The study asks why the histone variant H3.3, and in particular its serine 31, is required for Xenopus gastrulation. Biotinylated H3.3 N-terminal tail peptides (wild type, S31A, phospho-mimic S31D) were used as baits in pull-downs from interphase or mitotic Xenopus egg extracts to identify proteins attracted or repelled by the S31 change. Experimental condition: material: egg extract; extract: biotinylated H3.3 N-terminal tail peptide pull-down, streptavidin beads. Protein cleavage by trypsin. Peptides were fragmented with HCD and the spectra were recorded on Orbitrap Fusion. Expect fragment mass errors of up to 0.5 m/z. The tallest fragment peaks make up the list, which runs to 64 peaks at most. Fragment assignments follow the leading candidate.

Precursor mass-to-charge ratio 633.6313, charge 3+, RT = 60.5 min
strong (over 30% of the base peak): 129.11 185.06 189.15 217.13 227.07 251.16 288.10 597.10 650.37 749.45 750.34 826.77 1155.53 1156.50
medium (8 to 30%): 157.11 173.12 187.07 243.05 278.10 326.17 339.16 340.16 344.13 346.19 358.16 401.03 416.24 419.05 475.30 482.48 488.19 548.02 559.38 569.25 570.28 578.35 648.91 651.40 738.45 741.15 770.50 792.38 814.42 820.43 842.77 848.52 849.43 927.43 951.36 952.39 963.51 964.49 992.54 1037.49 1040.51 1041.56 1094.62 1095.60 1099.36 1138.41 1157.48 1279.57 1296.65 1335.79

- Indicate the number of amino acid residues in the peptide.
  Number of residues: 16.

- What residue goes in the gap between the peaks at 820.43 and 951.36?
  Peak-to-peak difference 130.93; matches methionine (M), residue mass 131.04.

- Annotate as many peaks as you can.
  - y2 +MK, 278.10
- y4 +YQ, 569.25
- y6 +NH, 820.43
- y7 +M, 951.36
- y9 +GF, 1155.53
- y9(2+), 578.35
- b2 +SE, 217.13
- b3 +A, 288.10
- b11(2+), 597.10
- y1-H2O, 129.11
- b13-H2O(2+), 738.45
- a2, 189.15
- b4 or b8(2+), 401.03
- y7 M+1, 952.39
- y9 M+1, 1156.50

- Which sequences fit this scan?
  1. SEALETLGFMNHYQMK, 0.99

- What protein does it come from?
  Heterogeneous nuclear ribonucleoprotein L (hnrnpl.L, A0A1L8F917), residues 502 to 517; the same sequence is also encoded elsewhere (other genes: 1).

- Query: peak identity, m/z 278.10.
  That peak, m/z 278.10, is y2: the last 2 residues (MK), charge 1+.

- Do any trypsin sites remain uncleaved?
  The peptide contains none.